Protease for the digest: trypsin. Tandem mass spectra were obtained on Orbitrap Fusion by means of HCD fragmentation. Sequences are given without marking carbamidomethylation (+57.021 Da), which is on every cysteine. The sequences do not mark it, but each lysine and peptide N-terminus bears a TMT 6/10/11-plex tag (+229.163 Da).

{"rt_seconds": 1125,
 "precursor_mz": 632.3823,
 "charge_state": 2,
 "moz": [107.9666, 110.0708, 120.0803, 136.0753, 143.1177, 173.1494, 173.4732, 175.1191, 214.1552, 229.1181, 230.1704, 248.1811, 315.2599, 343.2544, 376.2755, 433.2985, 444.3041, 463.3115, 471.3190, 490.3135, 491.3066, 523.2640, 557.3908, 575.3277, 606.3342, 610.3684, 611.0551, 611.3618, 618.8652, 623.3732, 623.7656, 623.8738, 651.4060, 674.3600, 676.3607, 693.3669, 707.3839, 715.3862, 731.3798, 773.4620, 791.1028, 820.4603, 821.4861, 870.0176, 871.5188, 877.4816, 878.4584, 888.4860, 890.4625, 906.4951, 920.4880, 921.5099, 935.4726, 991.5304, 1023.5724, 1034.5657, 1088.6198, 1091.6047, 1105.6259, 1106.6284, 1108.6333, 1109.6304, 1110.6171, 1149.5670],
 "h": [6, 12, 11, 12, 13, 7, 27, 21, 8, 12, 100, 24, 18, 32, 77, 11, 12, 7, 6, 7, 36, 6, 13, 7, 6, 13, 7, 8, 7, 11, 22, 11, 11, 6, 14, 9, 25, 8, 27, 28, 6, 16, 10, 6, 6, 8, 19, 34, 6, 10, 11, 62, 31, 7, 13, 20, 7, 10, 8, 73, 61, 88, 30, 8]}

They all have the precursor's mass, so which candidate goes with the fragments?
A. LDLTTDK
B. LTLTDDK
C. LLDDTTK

(B)

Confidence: near certain
Explained peaks:
  230.1704 cleaved tag
  315.2599 a1
  343.2544 b1
  376.2755 y1
  444.3041 b2
  491.3066 y2
  557.3908 b3
  606.3342 y3
  623.3732 precursor-H2O²⁺
  623.8738 precursor-NH3²⁺
  707.3839 y4
  773.4620 b5
  820.4603 y5
  888.4860 b6
  921.5099 y6